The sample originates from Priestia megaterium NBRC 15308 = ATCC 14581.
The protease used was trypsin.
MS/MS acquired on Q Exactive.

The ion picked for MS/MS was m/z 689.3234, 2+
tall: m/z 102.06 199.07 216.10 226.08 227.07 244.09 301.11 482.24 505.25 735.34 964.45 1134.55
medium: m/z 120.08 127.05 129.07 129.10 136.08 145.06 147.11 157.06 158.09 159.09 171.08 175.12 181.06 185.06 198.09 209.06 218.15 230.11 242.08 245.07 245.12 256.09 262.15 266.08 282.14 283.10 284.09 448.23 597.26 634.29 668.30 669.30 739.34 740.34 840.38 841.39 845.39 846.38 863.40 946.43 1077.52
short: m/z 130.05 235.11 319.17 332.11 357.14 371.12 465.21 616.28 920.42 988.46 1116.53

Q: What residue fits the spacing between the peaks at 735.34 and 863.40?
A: The gap comes to 128.06. The residue that fits is glutamine (Q), residue mass 128.06.

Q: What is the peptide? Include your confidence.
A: NEGLTQTEGWSR (confidence 99%)

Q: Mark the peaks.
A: 244.09 [b2+], 301.11 [b3+], 964.45 [y8+], 505.25 [y4+], 735.34 [y6+], 226.08 [b2-H2O+], 227.07 [b2-NH3+], 216.10 [a2+], 102.06 [immonium E], 1134.55 [y10+], 634.29 [y5+], 175.12 [y1+], 262.15 [y2+], 863.40 [y7+], 284.09 [b3-NH3+], 846.38 [y7-NH3+], 946.43 [y8-H2O+], 158.09 [y1-NH3+], 845.39 [y7-H2O+], 283.10 [b3-H2O+], 159.09 [immonium W], 245.12 [y2-NH3+], 448.23 [y3+], 1077.52 [y9+], 230.11 [int TQ], 616.28 [y5-H2O+], 1116.53 [y10-H2O+]
Another precursor seems to contribute: GSEDFTAADYSGR (2+), giving 145.06 [b2+], 319.17 [y3+], 482.24 [y4+], 597.26 [y5+], 668.30 [y6+], 739.34 [y7+], 840.38 [y8+]